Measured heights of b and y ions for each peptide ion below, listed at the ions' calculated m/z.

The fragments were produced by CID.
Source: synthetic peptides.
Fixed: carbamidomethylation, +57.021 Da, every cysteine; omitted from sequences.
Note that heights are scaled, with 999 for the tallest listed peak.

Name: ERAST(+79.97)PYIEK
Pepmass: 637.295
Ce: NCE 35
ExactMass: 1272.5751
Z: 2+
mzs: [276.155, 286.151, 313.121, 325.181, 357.188, 389.239, 443.179, 444.220, 459.204, 499.721, 552.303, 564.242, 572.774, 625.234, 649.356, 885.350, 917.402, 988.439, 998.434, 1127.477]
intensities: [130, 20, 20, 30, 30, 80, 20, 40, 60, 30, 40, 60, 320, 70, 999, 30, 60, 90, 90, 80]
ann: ["y2", "b2", "b5^2+", "y5^2+", "b3", "y3", "b7^2+", "b4", "y7^2+", "b8^2+", "y4", "b9^2+", "y9^2+", "b5", "y5", "b7", "y7", "y8", "b8", "b9"]

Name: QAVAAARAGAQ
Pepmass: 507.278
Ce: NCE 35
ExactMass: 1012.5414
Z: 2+
mzs: [147.076, 200.103, 218.114, 275.135, 299.171, 334.696, 346.172, 358.196, 370.208, 398.725, 407.730, 434.243, 441.246, 443.249, 502.273, 573.310, 644.347, 668.384, 715.385, 739.421, 796.442, 814.453, 867.480, 885.490]
intensities: [146, 73, 49, 73, 122, 49, 49, 97, 999, 97, 122, 853, 219, 341, 171, 341, 122, 73, 171, 366, 73, 73, 779, 49]
ann: ["y1", "b2", "y2", "y3", "b3", "b7^2+", "y4", "y8^2+", "b4", "b9^2+", "y9^2+", "b10^2+", "b5", "y10^2+", "y5", "y6", "y7", "b7", "y8", "b8", "b9", "y9", "b10", "y10"]

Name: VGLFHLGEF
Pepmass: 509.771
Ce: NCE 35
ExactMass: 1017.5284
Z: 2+
mzs: [157.097, 166.086, 270.181, 277.658, 295.129, 334.200, 352.150, 417.250, 427.232, 431.727, 460.237, 465.234, 554.309, 602.293, 667.393, 724.414, 749.362, 853.457, 862.446, 919.467]
intensities: [60, 390, 90, 20, 40, 20, 60, 40, 340, 340, 50, 190, 230, 200, 220, 170, 490, 999, 330, 460]
ann: ["b2", "y1", "b3", "b5^2+", "y2", "b6^2+", "y3", "b4", "b8^2+", "y7^2+", "y8^2+", "y4", "b5", "y5", "b6", "b7", "y6", "b8", "y7", "y8"]

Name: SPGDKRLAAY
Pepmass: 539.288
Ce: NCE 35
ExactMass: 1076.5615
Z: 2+
mzs: [182.081, 185.092, 242.114, 243.121, 253.118, 321.172, 357.140, 361.221, 377.714, 413.233, 418.735, 437.239, 447.246, 448.751, 485.235, 495.772, 593.341, 641.337, 721.436, 754.421, 825.458, 836.462, 893.484, 896.495]
intensities: [100, 100, 80, 40, 100, 60, 480, 300, 60, 280, 160, 120, 699, 739, 160, 999, 160, 140, 839, 40, 80, 380, 320, 60]
ann: ["y1", "b2", "b3", "b5^2+", "y2", "b6^2+", "b4", "y6^2+", "b7^2+", "b8^2+", "y7^2+", "y4", "y8^2+", "b9^2+", "b5", "y9^2+", "y5", "b6", "y6", "b7", "b8", "y7", "y8", "b9"]

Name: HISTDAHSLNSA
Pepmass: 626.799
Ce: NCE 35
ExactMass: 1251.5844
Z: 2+
mzs: [291.130, 338.182, 381.680, 404.214, 425.196, 439.230, 481.738, 491.246, 538.760, 554.257, 558.270, 582.276, 699.342, 762.353, 814.369, 849.385, 915.417, 962.469, 1076.512]
intensities: [60, 480, 20, 20, 80, 70, 80, 70, 999, 240, 10, 609, 240, 200, 130, 90, 609, 200, 40]
ann: ["y3", "b3", "b7^2+", "y4", "b8^2+", "b4", "b9^2+", "y5", "b10^2+", "b5", "y11^2+", "b11^2+", "y7", "b7", "y8", "b8", "y9", "b9", "b10"]

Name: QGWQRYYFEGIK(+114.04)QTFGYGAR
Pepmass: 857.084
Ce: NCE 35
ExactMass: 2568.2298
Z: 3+
mzs: [303.178, 335.669, 372.167, 410.198, 450.222, 466.241, 491.730, 500.225, 523.262, 565.264, 571.291, 627.833, 629.786, 656.326, 658.296, 670.331, 714.838, 720.865, 771.378, 794.399, 819.390, 835.907, 875.931, 899.437, 950.460, 957.463, 982.453, 1023.995, 1035.513, 1052.505, 1099.542, 1129.521, 1134.037, 1141.575, 1162.548, 1192.582, 1198.066, 1221.093, 1254.659, 1258.564, 1311.680, 1315.585, 1428.670, 1440.723]
intensities: [100, 20, 60, 10, 10, 120, 10, 20, 440, 40, 519, 130, 60, 240, 280, 569, 50, 50, 849, 170, 889, 320, 40, 999, 110, 50, 230, 60, 90, 50, 100, 170, 160, 500, 40, 90, 50, 20, 40, 250, 120, 90, 320, 40]
ann: ["y3", "y6^2+", "b3", "b6^2+", "y8^2+", "y4", "b7^2+", "b4", "y5", "b8^2+", "y9^2+", "y10^2+", "b9^2+", "b5", "b10^2+", "y6", "b11^2+", "y12^2+", "y7", "y13^2+", "b6", "b12^2+", "y14^2+", "y8", "b14^2+", "y15^2+", "b7", "b15^2+", "y16^2+", "b16^2+", "y17^2+", "b8", "b17^2+", "y9", "b18^2+", "y18^2+", "b19^2+", "y19^2+", "y10", "b9", "y11", "b10", "b11", "y12"]